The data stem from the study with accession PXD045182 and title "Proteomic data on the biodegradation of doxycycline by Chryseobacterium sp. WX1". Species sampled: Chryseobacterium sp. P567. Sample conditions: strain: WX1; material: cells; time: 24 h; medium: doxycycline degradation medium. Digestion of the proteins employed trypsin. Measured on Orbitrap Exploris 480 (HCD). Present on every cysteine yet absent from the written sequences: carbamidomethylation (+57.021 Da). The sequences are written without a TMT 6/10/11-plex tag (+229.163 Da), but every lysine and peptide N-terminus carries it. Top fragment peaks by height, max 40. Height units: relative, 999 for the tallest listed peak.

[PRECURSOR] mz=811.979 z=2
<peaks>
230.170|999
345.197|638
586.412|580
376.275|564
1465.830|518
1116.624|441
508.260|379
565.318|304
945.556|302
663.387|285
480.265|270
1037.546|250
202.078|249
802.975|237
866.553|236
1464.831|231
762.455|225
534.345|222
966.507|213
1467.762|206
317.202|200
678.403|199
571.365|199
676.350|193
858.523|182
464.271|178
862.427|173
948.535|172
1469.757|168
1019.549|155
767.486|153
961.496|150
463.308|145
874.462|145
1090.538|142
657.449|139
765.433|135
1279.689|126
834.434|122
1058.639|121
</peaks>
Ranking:
* SFTLSGGSAPLK, probability 0.99
Modified residues: only the fixed ones | Molecular formula: C68[13C]8H125N15[15N]2O21 | Theoretical neutral mass: 1621.9445 Da | Explained intensity: 44% | Bonds covered: 8 of 11 | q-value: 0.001
Peak annotations: y1 (376.275), y3 (586.412), y4 (657.449), y7 (858.523), y8 (945.556), y9 (1058.639), b1 (317.202), b2 (464.271), b3 (565.318), b4 (678.403), b5 (765.433), b8 (966.507), b9 (1037.546), precursor-H2O(2+) (802.975), tag ion (230.170)